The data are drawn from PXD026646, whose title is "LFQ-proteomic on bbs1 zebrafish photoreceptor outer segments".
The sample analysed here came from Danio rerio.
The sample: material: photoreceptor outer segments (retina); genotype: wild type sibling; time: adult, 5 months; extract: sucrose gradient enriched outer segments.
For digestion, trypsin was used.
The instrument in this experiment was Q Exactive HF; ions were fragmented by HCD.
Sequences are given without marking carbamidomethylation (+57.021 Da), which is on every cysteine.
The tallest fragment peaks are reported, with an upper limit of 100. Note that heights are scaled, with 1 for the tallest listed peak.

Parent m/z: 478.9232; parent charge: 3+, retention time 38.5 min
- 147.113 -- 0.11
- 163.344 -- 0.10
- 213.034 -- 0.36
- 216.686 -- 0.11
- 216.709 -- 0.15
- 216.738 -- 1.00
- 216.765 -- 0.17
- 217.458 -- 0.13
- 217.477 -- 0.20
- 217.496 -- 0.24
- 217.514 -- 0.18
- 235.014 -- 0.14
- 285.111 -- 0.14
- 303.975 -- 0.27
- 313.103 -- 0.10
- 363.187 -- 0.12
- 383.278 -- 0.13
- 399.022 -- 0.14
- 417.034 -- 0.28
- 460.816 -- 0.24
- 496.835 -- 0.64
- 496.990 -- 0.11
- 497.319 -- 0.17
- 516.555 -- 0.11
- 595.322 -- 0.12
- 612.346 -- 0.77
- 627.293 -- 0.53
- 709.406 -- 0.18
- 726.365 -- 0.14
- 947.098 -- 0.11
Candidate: RILNDPVTYSEK (very strong)
Formula: C63H103N17O21; Calculated mass: 1433.7514 Da; Mass error: -2.6 ppm; Backbone bonds with an ion: 7 of 11; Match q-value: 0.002; From protein: G protein-coupled receptor kinase (grk1a, Q1XHM0); Position in protein: 408-419; Species: Danio rerio; Measured neutral mass: 1433.748 Da; Residues the ladder does not order: R1-L3, T8-Y9, S10-E11
Assignments: 147.11 = y1; 363.19 = y3; 627.29 = y5; 726.37 = y6; 383.28 = b3; 497.32 = b4; 612.35 = b5; 709.41 = b6; 595.32 = b5-NH3